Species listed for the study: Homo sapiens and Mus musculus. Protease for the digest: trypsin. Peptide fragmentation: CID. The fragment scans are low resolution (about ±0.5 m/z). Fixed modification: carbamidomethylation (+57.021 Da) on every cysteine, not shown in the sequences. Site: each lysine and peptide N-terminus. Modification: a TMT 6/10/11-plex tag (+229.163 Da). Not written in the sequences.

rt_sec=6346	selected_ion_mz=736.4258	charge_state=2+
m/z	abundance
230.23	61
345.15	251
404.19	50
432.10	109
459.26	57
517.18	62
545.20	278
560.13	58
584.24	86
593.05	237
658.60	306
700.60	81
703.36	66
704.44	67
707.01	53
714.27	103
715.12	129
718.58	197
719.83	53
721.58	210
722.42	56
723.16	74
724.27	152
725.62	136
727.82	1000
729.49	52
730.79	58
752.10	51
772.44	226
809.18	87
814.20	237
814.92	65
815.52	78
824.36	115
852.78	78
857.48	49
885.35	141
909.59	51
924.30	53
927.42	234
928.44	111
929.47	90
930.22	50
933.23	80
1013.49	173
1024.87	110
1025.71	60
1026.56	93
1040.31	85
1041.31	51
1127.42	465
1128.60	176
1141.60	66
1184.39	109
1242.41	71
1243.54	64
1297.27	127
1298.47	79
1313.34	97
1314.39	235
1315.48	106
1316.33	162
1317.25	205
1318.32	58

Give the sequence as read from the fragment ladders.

Since the precursor at m/z 736.4258 has charge 2+, its neutral mass is 1470.837 Da.

Start at 19.018 (water plus a proton) and follow the y series from the C-terminus:
y 459.26: +440.24 = a gap, left open
y 814.20: +354.94 = a gap, left open
y 927.42: +113.22 = L/I
y 1040.31: +112.89 = L/I
y 1127.42: +87.11 = S
Last y -> MH+ (whole peptide): 344.42 = D with the terminal +229.16

The b-ion series, read from the N-terminus, with a start of 1.007 (one proton):
b2 432.10: +431.09 = maybe A + M, or D + S, or T + T, after taking off the terminal +229.16; order not shown
b3 545.20: +113.10 = L/I
b4 658.60: +113.40 = L/I
b5 772.44: +113.84 = N
b6 885.35: +112.91 = L/I
b7 1013.49: +128.14 = Q
b9 1184.39: +170.90 = maybe G + N; order not shown
Spacing between the final b ion and MH+ minus water: 269.44 = maybe L/I + R; order not shown

Together the steps give DSLLNLQ[gap 170.90][gap 269.44], with each open stretch written as its mass. I and L are not distinguished.

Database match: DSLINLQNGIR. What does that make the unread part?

NG accounts for the 170.90 gap (calc. 171.064).
IR accounts for the 269.44 gap (calc. 269.185).
Peptide mass: 1470.836 Da (calculated).

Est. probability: 99%
Matched peaks: 459.26 [y4], 814.20 [y7 +NLQ], 927.42 [y8 +I], 1040.31 [y9 +L], 1127.42 [y10 +S], 432.10 [b2 +DS], 545.20 [b3 +L], 658.60 [b4 +I], 772.44 [b5 +N], 885.35 [b6 +L], 1013.49 [b7 +Q], 1184.39 [b9 +NG], 404.19 [a2], 517.18 [a3], 857.48 [a6], 345.15 [y3 or b1], 928.44 [y8 isotope], 1041.31 [y9 isotope], 1128.60 [y10 isotope]